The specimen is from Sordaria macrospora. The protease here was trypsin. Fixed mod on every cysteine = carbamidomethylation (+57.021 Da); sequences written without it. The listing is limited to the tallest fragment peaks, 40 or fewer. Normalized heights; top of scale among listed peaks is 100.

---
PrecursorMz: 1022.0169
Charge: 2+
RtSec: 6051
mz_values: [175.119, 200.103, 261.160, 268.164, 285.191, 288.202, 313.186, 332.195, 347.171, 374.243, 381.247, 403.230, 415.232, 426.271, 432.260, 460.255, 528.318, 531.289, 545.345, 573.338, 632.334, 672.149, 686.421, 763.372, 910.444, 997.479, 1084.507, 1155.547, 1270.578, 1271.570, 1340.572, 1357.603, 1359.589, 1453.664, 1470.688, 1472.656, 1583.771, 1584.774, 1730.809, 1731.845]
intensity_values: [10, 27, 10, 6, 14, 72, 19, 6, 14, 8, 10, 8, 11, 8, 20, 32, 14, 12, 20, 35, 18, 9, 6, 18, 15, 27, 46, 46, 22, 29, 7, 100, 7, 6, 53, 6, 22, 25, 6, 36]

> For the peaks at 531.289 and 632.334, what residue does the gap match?
The two peaks differ by 101.045; this matches threonine (T), residue mass 101.048.

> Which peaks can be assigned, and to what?
175.119 = y(1), 288.202 = y(2), 403.230 = y(3), 531.289 = y(5), 632.334 = y(6), 763.372 = y(7), 910.444 = y(8), 997.479 = y(9), 1084.507 = y(10), 1155.547 = y(11), 1270.578 = y(12), 1357.603 = y(13), 1470.688 = y(14), 1583.771 = y(15), 200.103 = b(3), 313.186 = b(4), 460.255 = b(5), 573.338 = b(6), 686.421 = b(7), 1340.572 = y(13)-17, 1453.664 = y(14)-17, 285.191 = a(4), 432.260 = a(5), 545.345 = a(6), 261.160 = internal IF, 332.195 = internal AIF, 374.243 = internal IFL, 1271.570 = y(12) isotope, 1584.774 = y(15) isotope

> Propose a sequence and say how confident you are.
GAAIFLLSDASSFMTGADLR - 99%

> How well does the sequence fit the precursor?
With a calculated m/z of 1022.0144, the error comes to +2.4 ppm.

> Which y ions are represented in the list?
y1, y2, y3, y5, y6, y7, y8, y9, y10, y11, y12, y13, y14 and y15.